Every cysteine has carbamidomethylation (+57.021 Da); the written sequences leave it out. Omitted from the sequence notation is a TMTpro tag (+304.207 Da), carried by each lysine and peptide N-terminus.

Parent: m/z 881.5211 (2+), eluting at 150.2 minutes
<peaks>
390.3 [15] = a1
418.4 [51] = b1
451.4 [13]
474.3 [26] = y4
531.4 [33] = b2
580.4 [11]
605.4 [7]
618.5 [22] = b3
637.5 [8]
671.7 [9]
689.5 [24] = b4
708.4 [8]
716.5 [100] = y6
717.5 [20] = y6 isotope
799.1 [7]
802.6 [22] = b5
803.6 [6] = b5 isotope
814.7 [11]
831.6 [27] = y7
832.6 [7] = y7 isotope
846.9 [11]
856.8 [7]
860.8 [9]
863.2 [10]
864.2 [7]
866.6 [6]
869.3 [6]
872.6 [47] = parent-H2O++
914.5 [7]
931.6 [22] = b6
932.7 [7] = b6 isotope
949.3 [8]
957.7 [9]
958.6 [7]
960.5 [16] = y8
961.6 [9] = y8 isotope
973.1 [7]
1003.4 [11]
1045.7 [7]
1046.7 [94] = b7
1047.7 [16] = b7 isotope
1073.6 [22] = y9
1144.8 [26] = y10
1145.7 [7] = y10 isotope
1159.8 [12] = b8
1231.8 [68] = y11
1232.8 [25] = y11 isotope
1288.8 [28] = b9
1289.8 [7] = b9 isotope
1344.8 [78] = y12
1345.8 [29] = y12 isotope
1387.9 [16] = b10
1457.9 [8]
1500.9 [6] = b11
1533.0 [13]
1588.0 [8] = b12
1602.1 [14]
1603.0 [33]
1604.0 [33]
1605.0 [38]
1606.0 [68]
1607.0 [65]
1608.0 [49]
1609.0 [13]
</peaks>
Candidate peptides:
1) LLSALEDLEVLSR (prob. 0.99)
Modifications: only the fixed ones
Chemical formula: C72[13C]7H137N17[15N]2O25
Calculated monoisotopic mass: 1761.0209 Da
Backbone bonds with an ion: 12 of 12
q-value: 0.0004
Protein: Mediator of RNA polymerase II transcription subunit 4 (MED4, Q9NPJ6)
Location: 30-42
Order taken from the database: none

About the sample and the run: The sample originates from Homo sapiens. The digesting enzyme was trypsin. Instrument and fragmentation method: Orbitrap Fusion, CID. Low-resolution MS/MS; allow 0.5 m/z on fragment masses.